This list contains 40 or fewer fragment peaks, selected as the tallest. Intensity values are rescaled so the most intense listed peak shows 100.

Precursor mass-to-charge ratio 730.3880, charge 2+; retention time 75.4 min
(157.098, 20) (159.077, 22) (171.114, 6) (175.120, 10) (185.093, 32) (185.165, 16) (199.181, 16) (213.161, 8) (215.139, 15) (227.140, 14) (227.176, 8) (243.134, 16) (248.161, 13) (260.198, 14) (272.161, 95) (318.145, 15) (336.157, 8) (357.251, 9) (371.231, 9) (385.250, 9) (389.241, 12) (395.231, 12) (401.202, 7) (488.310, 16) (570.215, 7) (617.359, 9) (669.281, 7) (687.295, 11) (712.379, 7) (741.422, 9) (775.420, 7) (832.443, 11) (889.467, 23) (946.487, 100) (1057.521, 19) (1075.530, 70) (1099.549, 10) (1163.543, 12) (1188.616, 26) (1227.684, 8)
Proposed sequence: TGLLEGGGSAEVELK
Confidence in the match: very high
Elemental formula: C62H106N16O24
Precursor mass error: +3.3 ppm
Intensity explained: 69%
Backbone bonds with an ion: 11 of 14
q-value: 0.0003
Order not fixed by the main ion series: T1-G2, S9-A10, L14-K15
Peaks accounted for:
(157.098, 20)[unassigned] (159.077, 22)[b2] (171.114, 6)[int GL] (175.120, 10)[unassigned] (185.093, 32)[unassigned] (185.165, 16)[unassigned] (199.181, 16)[int LL-CO] (213.161, 8)[unassigned] (215.139, 15)[int LE-CO] (227.140, 14)[unassigned] (227.176, 8)[int LL] (243.134, 16)[int LE] (248.161, 13)[unassigned] (260.198, 14)[y2] (272.161, 95)[b3] (318.145, 15)[unassigned] (336.157, 8)[unassigned] (357.251, 9)[a4] (371.231, 9)[y3-H2O] (385.250, 9)[b4] (389.241, 12)[y3] (395.231, 12)[unassigned] (401.202, 7)[unassigned] (488.310, 16)[y4] (570.215, 7)[unassigned] (617.359, 9)[y5] (669.281, 7)[unassigned] (687.295, 11)[unassigned] (712.379, 7)[unassigned] (741.422, 9)[unassigned] (775.420, 7)[y7] (832.443, 11)[y8] (889.467, 23)[y9] (946.487, 100)[y10] (1057.521, 19)[y11-H2O] (1075.530, 70)[y11] (1099.549, 10)[unassigned] (1163.543, 12)[unassigned] (1188.616, 26)[y12] (1227.684, 8)[unassigned]

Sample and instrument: organism=Bombyx mori. Proteins were digested with trypsin. Instrument: Orbitrap Exploris 480 (fragmentation by HCD).